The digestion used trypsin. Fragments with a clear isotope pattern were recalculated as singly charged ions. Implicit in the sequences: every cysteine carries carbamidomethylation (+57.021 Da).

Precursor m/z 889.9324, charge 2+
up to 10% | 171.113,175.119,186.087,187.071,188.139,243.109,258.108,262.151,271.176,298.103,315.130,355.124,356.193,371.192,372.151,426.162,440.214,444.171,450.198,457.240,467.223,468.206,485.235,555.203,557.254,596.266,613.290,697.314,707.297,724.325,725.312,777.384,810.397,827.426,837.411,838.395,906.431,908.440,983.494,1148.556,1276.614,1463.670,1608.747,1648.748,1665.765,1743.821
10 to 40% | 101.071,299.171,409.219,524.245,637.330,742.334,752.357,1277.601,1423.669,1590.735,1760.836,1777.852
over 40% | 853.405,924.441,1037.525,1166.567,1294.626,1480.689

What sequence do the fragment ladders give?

In neutral form, the 2+ precursor at m/z 889.9324 has a mass of 1777.850 Da.

The y-ion series, read from the C-terminus, with a start of 19.018 (water plus a proton):
y1 175.119: +156.101 = R
y2 262.151: +87.032 = S
y3 409.219: +147.068 = F
y4 524.245: +115.026 = D
y5 637.330: +113.085 = L/I
y6 752.357: +115.027 = D
y7 853.405: +101.048 = T
y8 924.441: +71.036 = A
y9 1037.525: +113.084 = L/I
y10 1166.567: +129.042 = E
y11 1294.626: +128.059 = Q
y12 1423.669: +129.043 = E
y13 1480.689: +57.020 = G
y14 1608.747: +128.058 = Q
y15 1665.765: +57.018 = G
Beyond the last y ion, up to the whole peptide (MH+): 113.09 = L/I

For the b series, read from the N-terminus and start from a proton (1.007):
b2 171.113: +170.106 = a gap that could be A + V, or G + L/I
b3 299.171: +128.058 = Q
b4 356.193: +57.022 = G
b5 485.235: +129.042 = E
b6 613.290: +128.055 = Q
b7 742.334: +129.044 = E

The matching peptide is LGQGEQELATDLDFSR; 1777.848 Da is its calculated mass. These steps cannot tell L from I.

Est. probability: 99%
Identified fragments: 175.119: y1 | 262.151: y2 | 409.219: y3 | 524.245: y4 | 637.330: y5 | 752.357: y6 | 853.405: y7 | 924.441: y8 | 1037.525: y9 | 1166.567: y10 | 1294.626: y11 | 1423.669: y12 | 1480.689: y13 | 1608.747: y14 | 1665.765: y15 | 171.113: b2 | 299.171: b3 | 356.193: b4 | 485.235: b5 | 613.290: b6 | 742.334: b7 | 906.431: y8-H2O | 1148.556: y10-H2O | 1276.614: y11-H2O | 1277.601: y11-NH3 | 1463.670: y13-NH3 | 1590.735: y14-H2O | 1648.748: y15-NH3 | 467.223: b5-H2O | 468.206: b5-NH3 | 596.266: b6-NH3 | 724.325: b7-H2O | 725.312: b7-NH3 | 837.411: b8-H2O | 838.395: b8-NH3 | 908.440: b9-H2O | 271.176: a3 | 457.240: a5 | 186.087: int. GQ | 187.071: int. GE | 243.109: int. GQG | 258.108: int. EQ | 315.130: int. QGE | 371.192: int. QEL | 372.151: int. GQGE | 444.171: int. GEQE | 101.071: immonium Q